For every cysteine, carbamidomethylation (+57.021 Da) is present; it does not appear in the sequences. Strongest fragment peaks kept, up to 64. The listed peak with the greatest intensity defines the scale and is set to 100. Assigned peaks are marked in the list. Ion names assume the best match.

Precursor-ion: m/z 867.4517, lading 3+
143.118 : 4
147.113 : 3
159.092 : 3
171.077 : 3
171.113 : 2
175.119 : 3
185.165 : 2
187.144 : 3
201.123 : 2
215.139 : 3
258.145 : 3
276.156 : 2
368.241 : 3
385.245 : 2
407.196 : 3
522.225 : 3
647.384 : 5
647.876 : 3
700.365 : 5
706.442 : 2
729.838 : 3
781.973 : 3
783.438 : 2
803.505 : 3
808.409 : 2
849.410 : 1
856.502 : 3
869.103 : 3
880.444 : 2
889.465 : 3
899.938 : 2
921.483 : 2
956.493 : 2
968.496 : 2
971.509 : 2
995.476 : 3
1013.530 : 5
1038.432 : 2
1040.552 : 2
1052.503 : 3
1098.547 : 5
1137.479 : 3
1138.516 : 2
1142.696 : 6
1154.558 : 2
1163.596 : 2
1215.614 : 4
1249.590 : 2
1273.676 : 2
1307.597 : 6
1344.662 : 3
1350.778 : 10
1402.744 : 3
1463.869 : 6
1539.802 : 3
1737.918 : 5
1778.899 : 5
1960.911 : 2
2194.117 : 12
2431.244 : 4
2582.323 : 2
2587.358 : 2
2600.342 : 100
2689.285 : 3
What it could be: unassigned

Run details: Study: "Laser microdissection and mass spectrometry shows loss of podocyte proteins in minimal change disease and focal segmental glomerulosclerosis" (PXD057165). The specimen is from Homo sapiens. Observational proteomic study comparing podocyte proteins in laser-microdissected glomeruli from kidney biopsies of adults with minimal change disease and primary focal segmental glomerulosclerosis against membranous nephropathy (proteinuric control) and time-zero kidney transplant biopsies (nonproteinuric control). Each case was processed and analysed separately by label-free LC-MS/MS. Conditions of this sample: material: kidney glomeruli (laser-microdissected, FFPE biopsy); clinical group: membranous nephropathy. Protein digestion was performed with trypsin. Data were collected on Q Exactive.